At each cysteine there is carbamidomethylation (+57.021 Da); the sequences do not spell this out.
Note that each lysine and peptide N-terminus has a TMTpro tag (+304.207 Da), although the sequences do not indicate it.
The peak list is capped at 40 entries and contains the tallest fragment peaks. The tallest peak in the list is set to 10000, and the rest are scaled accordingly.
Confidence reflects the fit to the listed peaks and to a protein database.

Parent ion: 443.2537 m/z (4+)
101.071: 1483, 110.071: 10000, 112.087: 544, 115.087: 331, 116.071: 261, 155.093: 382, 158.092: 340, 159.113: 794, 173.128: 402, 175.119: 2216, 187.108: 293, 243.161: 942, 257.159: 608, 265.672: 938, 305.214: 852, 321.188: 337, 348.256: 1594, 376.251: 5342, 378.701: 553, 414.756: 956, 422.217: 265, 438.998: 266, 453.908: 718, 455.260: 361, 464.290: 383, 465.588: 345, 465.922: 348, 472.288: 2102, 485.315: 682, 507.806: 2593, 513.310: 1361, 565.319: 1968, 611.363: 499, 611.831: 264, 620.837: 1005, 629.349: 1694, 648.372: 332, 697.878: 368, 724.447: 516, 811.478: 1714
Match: AHQDSVSLRPSIR
Certainty: firm
Other candidates: none
Mods: only the fixed ones
Explained intensity: 90%
Backbone bonds with an ion: 9 of 12
Protein: RNA polymerase II elongation factor ELL (Ell, O08856)
Residues: 43-55
Species: Mus musculus
Neutral mass: 1768.986 Da
Fragment annotation:
m/z 101.071: imm(Q)
m/z 110.071: imm(H)
m/z 112.087: imm(R-NH3)
m/z 158.092: y1-NH3
m/z 159.113: int. SV-CO
m/z 175.119: y1
m/z 187.108: int. SV
m/z 257.159: b2++
m/z 305.214: cleaved tag
m/z 321.188: b3++
m/z 348.256: a1
m/z 376.251: b1
m/z 378.701: b4++
m/z 414.756: y7++
m/z 422.217: b5++
m/z 438.998: p-NH3++++
m/z 455.260: y4-NH3
m/z 464.290: y8++
m/z 465.588: y12+++
m/z 465.922: b10+++
m/z 472.288: y4
m/z 485.315: a2
m/z 507.806: y9++
m/z 513.310: b2
m/z 565.319: y10++
m/z 611.363: y5-NH3
m/z 620.837: y11-NH3++
m/z 629.349: y11++
m/z 697.878: y12++
m/z 724.447: y6-NH3
m/z 811.478: y7-NH3

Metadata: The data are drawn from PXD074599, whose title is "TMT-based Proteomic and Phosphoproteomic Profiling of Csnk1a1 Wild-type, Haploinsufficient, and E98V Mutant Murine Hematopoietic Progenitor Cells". Sample organism: Mus musculus. Sample details: material: hematopoietic progenitor cells; extract: total proteome; mixed genotypes: Csnk1a1 wild type, heterozygous floxed, haploinsufficient, E98V mutant; fraction: 28. Protease used: trypsin. MS/MS on Orbitrap Exploris 480, fragmentation by HCD.